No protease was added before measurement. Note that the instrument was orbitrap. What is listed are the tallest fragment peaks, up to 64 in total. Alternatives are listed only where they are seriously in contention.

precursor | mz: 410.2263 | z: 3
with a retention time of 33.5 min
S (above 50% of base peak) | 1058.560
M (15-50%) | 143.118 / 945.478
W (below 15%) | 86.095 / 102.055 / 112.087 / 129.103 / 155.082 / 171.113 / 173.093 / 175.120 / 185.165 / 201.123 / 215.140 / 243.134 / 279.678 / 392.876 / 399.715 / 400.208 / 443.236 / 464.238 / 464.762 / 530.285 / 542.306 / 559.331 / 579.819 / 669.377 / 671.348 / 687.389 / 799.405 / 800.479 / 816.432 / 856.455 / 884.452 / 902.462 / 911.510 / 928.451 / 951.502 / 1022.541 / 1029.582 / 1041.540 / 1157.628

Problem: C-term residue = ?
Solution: Arginine, R.

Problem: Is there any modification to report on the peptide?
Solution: None.

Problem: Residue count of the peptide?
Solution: 10 residues long.

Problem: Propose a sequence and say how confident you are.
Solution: AVIEQEVRER (99%)

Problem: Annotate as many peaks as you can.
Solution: 86.095 imm. L/I, 102.055 imm. E, 112.087 imm. R-NH3, 143.118 a2, 171.113 b2, 175.120 y1, 215.140 int. IE-CO, 243.134 int. IE, 399.715 y6-H2O²⁺, 400.208 y6-NH3²⁺, 443.236 y3-NH3, 464.238 y7-H2O²⁺, 542.306 y4-NH3, 559.331 y4, 671.348 y5-NH3, 799.405 y6-NH3, 816.432 y6, 928.451 y7-NH3, 945.478 y7, 1041.540 y8-NH3, 1058.560 y8, 1157.628 y9

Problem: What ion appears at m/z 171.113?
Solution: m/z 171.113 is due to b2, that is, the first 2 residues (AV), charge 1+.

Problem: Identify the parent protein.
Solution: Coiled-coil and C2 domain-containing protein 2A (CC2D2A, Q9P2K1), residues 628 to 637.